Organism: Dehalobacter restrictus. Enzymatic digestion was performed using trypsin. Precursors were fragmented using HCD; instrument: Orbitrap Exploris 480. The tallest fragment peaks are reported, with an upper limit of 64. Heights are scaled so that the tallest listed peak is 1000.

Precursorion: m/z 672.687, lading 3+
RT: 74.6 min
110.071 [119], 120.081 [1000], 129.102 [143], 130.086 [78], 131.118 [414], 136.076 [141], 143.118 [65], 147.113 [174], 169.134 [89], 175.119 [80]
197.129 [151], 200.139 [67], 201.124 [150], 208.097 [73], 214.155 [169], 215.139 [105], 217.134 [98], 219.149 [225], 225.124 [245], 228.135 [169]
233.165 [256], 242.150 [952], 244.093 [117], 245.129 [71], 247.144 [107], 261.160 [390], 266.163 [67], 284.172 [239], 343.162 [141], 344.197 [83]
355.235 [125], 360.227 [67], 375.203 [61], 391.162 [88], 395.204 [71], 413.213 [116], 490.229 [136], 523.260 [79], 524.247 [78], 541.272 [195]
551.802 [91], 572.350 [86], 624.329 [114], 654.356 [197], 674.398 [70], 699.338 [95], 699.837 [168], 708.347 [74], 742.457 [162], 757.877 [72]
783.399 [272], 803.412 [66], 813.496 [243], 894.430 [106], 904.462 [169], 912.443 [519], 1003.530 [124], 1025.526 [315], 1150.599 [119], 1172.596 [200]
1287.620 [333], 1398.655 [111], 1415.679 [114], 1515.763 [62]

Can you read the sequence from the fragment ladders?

The precursor ion (m/z 672.687, charge 3+) has a neutral mass of 2015.039 Da.

Series: y; read from: C-terminus; start: water plus a proton (19.018):
y1 147.113: +128.095 = K
y2 284.172: +137.059 = H
y3 413.213: +129.041 = E
y4 541.272: +128.059 = Q
y5 654.356: +113.084 = L/I
y6 783.399: +129.043 = E
y7 912.443: +129.044 = E
y8 1025.526: +113.083 = L/I
y9 1172.596: +147.070 = F
y10 1287.620: +115.024 = D
y11 1415.679: +128.059 = Q
From the final y ion to the whole peptide (MH+): 600.37 = a gap that this step does not resolve

b series, N-terminal end first, starting from the mass of a proton (1.007):
b2 242.150: +241.143 = perhaps L/I + Q (order unknown)
b3 355.235: +113.085 = L/I

The complement of y 1415.679 lies 246.14 from b 355.235: perhaps F + V (order unknown)

Together the steps give [241.143 Da]L[246.14 Da]QDFLEELQEHK, with each open stretch written as its mass. L is written for L/I.

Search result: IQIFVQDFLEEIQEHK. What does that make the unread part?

241.143 = IQ (calculated 241.143)
246.14 = FV (calculated 246.137)
Total: 2015.036 Da calculated, 2015.039 Da from the precursor.

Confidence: secure, 99%
Assigned peaks: 147.113 -> y_1; 284.172 -> y_2; 413.213 -> y_3; 541.272 -> y_4; 654.356 -> y_5; 783.399 -> y_6; 912.443 -> y_7; 1025.526 -> y_8; 1172.596 -> y_9; 1287.620 -> y_10; 1415.679 -> y_11; 708.347 -> y_11²⁺; 757.877 -> y_12²⁺; 242.150 -> b_2; 355.235 -> b_3; 129.102 -> y_1-H2O; 130.086 -> y_1-NH3; 266.163 -> y_2-H2O; 395.204 -> y_3-H2O; 523.260 -> y_4-H2O; 524.247 -> y_4-NH3; 894.430 -> y_7-H2O; 1398.655 -> y_11-NH3; 699.338 -> y_11-H2O²⁺; 699.837 -> y_11-NH3²⁺; 225.124 -> b_2-NH3; 214.155 -> a_2; 200.139 -> int VQ-CO; 219.149 -> int FV-CO; 228.135 -> int VQ; 233.165 -> int IF-CO; 244.093 -> int QD; 247.144 -> int FV; 261.160 -> int IF; 343.162 -> int VQD; 360.227 -> int IFV; 375.203 -> int FVQ; 391.162 -> int QDF; 490.229 -> int FVQD; 110.071 -> Imm-H; 120.081 -> Imm-F